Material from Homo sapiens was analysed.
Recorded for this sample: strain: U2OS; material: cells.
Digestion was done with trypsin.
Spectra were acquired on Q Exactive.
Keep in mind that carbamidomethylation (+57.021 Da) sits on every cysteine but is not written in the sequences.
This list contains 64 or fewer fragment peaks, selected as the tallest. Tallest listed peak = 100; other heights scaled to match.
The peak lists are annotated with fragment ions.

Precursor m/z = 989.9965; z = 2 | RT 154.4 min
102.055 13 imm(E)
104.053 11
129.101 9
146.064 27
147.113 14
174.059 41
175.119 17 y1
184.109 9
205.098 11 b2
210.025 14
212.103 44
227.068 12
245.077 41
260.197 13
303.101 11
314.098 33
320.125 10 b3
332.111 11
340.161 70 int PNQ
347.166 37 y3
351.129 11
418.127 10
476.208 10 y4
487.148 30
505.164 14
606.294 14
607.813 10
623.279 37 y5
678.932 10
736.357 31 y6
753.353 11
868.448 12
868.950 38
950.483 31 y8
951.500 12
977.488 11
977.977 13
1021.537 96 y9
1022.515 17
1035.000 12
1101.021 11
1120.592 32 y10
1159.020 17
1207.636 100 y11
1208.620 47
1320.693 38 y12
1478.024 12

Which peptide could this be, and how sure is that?
GFDPNQLSVATLLFEGDR (prob. 0.99)